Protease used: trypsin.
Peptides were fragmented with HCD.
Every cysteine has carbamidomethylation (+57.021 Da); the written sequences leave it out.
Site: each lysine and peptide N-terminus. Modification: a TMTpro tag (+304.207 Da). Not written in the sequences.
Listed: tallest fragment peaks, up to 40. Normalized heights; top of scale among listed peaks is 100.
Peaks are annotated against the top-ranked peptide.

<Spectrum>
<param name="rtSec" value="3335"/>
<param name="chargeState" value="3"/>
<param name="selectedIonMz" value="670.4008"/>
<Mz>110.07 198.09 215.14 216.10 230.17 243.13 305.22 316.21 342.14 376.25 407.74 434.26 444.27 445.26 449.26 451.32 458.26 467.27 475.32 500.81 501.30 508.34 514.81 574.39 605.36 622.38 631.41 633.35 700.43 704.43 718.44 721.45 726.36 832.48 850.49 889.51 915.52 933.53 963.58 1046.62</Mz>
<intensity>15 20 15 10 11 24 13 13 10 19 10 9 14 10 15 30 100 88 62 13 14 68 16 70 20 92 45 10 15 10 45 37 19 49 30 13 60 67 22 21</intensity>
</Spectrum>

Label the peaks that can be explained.
m/z 198.09: int. NT-H2O
m/z 215.14: int. TI
m/z 216.10: int. NT
m/z 243.13: int. IE
m/z 305.22: cleaved tag
m/z 376.25: b1+
m/z 451.32: y1+
m/z 475.32: b2+
m/z 508.34: y2+
m/z 574.39: b3+
m/z 605.36: y3-NH3+
m/z 622.38: y3+
m/z 631.41: b4+
m/z 700.43: b5-H2O+
m/z 704.43: y4-NH3+
m/z 718.44: b5+
m/z 721.45: y4+
m/z 832.48: b6+
m/z 850.49: y5+
m/z 915.52: b7-H2O+
m/z 933.53: b7+
m/z 963.58: y6+
m/z 1046.62: b8+

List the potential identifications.
AVVGSNTIIEVNGK
Reliability: 99%

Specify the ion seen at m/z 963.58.
m/z 963.58: y6+, the last 6 residues (IEVNGK), charge 1+.

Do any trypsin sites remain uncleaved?
No site was missed.

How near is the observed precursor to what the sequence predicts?
Error -0.4 ppm vs. calculated m/z 670.4011.

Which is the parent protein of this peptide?
Septin-7 (SEPTIN7, Q16181), residues 247 to 260.